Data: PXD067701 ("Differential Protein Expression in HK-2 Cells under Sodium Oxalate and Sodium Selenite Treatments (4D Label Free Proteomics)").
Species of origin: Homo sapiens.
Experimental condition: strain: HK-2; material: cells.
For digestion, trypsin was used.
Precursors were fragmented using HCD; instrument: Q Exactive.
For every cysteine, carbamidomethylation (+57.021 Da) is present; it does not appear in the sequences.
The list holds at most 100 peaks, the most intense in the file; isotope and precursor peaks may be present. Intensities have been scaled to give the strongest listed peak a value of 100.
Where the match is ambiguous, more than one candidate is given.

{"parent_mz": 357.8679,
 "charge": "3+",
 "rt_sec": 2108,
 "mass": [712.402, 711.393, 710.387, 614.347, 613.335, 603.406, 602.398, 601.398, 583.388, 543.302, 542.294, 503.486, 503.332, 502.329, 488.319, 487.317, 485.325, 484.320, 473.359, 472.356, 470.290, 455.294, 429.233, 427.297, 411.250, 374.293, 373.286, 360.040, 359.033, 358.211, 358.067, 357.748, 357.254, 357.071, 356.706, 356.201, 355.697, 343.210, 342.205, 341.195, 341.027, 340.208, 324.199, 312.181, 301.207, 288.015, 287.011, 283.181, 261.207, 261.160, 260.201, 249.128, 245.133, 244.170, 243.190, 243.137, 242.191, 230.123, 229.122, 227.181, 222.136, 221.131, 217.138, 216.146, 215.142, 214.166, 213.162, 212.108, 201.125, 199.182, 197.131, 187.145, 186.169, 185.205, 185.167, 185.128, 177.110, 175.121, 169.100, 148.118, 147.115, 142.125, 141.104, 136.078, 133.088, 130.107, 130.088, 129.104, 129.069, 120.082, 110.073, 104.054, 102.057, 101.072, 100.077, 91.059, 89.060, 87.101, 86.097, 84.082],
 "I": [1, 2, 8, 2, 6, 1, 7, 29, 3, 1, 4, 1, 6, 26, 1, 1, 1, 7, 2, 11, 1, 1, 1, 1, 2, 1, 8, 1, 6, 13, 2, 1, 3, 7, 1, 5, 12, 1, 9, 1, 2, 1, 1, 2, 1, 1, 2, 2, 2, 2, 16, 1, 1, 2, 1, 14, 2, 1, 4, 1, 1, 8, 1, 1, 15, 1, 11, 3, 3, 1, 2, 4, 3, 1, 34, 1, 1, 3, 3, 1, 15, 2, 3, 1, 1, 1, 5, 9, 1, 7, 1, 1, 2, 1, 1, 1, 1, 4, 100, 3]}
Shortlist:
- ITFPAMVHR (99%)
Molecular formula: C49H78N14O11S
Theoretical neutral mass: 1070.5695 Da
Precursor mass error: +11.5 ppm
Intensity explained: 36%
Protein match: DNA-directed RNA polymerase I subunit RPA1 (POLR1A, O95602)
Taxon: Homo sapiens
Precursor neutral mass: 1070.582 Da
Peptide ends: one end was not made by the enzyme
Explained peaks: y1 = 175.121; y2 = 312.181; y3 = 411.250; y4 = 542.294; y5 = 613.335; y6 = 710.387; y6++ = 355.697; y7++ = 429.233; b2 = 215.142; b2-H2O = 197.131; a2 = 187.145; imm(L/I) = 86.097; imm(M) = 104.054; imm(H) = 110.073; imm(F) = 120.082; imm(L/I) 13C = 87.101; b2 13C = 216.146; y6++ 13C = 356.201; y6++ 13C2 = 356.706; y4 13C = 543.302; y6 13C = 711.393; y6 13C2 = 712.402